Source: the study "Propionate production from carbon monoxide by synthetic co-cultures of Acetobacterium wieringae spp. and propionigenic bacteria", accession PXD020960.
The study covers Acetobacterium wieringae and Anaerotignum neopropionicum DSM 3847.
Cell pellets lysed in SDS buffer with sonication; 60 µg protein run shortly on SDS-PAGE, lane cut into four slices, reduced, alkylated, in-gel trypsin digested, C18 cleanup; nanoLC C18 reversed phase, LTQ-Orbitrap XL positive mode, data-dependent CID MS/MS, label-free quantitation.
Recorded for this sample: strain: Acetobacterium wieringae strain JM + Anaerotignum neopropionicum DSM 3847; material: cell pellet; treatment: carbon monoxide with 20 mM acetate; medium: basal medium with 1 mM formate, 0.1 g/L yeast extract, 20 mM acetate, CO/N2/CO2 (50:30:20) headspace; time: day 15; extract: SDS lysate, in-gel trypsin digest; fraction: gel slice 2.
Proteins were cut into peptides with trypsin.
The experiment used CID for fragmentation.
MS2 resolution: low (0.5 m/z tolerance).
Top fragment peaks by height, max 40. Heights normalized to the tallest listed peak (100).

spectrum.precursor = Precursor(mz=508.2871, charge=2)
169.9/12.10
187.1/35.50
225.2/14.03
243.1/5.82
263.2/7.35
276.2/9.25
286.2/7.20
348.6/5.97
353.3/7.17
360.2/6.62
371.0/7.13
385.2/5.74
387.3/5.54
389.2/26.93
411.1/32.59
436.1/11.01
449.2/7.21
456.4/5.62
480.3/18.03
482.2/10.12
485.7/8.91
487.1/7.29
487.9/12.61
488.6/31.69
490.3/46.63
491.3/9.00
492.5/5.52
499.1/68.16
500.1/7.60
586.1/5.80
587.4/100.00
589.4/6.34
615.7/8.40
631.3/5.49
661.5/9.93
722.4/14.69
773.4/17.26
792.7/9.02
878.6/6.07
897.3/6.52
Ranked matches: {"EIGEVVIEK": 0.99}
Modified residues: none
Theoretical neutral mass: 1014.5597 Da
Precursor error: -0.1 ppm
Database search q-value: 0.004
Species: Anaerotignum neopropionicum
Peaks accounted for:
- b(2)-H2O, 225.2
- b(2), 243.1
- y(2), 276.2
- y(7)^2, 387.3
- y(3), 389.2
- b(4)-H2O, 411.1
- y(4), 488.6
- p-H2O^2, 499.1
- y(5), 587.4
- b(7)-H2O, 722.4
- y(7), 773.4